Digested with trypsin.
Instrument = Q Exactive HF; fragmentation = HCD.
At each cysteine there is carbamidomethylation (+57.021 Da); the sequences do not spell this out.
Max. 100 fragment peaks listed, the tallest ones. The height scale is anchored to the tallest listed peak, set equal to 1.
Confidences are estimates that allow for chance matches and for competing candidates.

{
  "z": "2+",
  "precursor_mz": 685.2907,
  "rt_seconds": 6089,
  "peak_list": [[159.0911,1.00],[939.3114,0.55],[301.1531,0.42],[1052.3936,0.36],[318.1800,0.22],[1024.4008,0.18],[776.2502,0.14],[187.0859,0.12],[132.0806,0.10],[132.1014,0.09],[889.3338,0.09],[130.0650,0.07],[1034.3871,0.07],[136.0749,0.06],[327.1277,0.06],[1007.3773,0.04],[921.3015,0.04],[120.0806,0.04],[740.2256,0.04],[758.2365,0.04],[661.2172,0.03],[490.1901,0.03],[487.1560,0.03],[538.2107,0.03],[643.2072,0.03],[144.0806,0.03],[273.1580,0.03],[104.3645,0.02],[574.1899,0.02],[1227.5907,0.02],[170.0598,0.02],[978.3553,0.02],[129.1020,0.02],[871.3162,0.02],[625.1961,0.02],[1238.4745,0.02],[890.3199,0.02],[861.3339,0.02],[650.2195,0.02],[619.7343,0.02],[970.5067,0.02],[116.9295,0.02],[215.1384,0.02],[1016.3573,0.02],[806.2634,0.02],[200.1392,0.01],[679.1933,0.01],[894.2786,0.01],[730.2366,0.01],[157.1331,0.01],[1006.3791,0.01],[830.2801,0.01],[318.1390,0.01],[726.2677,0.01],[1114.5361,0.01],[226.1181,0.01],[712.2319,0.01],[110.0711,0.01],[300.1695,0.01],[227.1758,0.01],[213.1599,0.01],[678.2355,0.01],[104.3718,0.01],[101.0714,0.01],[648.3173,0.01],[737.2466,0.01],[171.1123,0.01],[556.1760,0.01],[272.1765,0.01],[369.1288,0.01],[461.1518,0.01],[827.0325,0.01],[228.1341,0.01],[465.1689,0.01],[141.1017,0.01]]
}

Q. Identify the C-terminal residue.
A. That is leucine or isoleucine (L/I).

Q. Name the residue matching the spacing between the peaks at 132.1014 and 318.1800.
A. It works out to 186.0786, which fits tryptophan (W) (residue mass 186.0793).

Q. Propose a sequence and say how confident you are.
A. YPGGDCSSDIWI
Posterior probability: 0.85
Alternatives: YPGGDCSSDIWL - 0.15
The I/L forms fit the peaks equally well.

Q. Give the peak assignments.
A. y1 at 132.1014 | y2 at 318.1800 | b5 at 490.1901 | b6 at 650.2195 | b7 at 737.2466 | b9 at 939.3114 | b10 at 1052.3936 | b11 at 1238.4745 | y2-H2O at 300.1695 | b9-H2O at 921.3015 | b10-H2O at 1034.3871 | a10 at 1024.4008 | internal-PGGD at 327.1277 | internal-PGGDC at 487.1560 | internal-PGGDCS at 574.1899 | Y immonium at 136.0749 | W immonium at 159.0911

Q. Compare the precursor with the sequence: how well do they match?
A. Referenced to the computed m/z of 685.2901, the error is +0.9 ppm.

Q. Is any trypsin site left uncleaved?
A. Zero missed sites.

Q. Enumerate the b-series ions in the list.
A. b5, b6, b7, b9, b10 and b11.